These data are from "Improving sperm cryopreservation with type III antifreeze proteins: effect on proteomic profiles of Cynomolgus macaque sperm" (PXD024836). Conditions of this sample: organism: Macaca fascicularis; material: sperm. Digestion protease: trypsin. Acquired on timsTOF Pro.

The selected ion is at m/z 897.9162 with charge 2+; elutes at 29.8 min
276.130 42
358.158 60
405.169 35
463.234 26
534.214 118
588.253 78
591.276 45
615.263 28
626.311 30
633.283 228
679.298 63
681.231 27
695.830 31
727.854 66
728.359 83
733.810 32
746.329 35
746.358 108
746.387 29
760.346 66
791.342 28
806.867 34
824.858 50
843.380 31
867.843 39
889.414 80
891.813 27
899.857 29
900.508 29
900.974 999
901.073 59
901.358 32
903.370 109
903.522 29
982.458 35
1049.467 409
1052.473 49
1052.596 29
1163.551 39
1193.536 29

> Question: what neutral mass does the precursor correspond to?
1793.818 Da, the result of (m/z minus 1.00728) times 2.

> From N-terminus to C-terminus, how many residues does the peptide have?
Residues: 14.

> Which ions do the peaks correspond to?
mz,ion
591.276,y4
1049.467,y8
695.830,y11(2+)
276.130,b2
405.169,b3
534.214,b4
633.283,b5
746.358,b6
760.346,b12(2+)
824.858,b13(2+)
615.263,b5-H2O
728.359,b6-H2O
889.414,p-NH3(2+)
358.158,internal EEV

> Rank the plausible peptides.
FQEEVIPHHSEWEK (0.99)

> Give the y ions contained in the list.
y4, y8 and y11.